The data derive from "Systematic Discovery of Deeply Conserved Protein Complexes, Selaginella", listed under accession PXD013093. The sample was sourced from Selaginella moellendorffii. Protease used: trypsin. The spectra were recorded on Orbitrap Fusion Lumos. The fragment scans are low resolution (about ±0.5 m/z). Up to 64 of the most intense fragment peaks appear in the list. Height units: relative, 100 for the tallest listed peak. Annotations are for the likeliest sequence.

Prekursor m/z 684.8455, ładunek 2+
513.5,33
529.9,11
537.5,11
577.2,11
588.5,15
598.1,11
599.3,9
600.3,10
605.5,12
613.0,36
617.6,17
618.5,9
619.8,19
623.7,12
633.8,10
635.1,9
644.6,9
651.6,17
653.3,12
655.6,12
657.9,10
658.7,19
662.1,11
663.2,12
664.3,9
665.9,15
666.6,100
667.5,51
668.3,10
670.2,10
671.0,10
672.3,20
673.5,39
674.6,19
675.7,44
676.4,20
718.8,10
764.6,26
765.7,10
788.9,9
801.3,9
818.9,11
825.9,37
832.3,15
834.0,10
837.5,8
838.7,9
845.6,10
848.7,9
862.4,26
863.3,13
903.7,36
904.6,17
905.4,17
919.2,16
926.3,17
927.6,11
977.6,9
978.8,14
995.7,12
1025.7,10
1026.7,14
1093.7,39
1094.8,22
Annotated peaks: y4 at 537.5; y5 at 651.6; y6 at 764.6; y8 at 978.8; y9 at 1093.7; b5 at 605.5; b8 at 995.7; b8-H2O at 977.6; p-H2O²⁺ at 675.7; y6+i at 765.7; y9+i at 1094.8
Possible sequences:
1. FQDDVLNYLNK (99%)
PTMs: none
Chemical formula: C62H93N15O20
Monoisotopic mass: 1367.6721 Da
Precursor error: +3.2 ppm
Intensity explained: 19%
From protein: Amine oxidase domain-containing protein (SELMODRAFT_166747, D8QZQ9)
Residues: 126-136
Species: Selaginella moellendorffii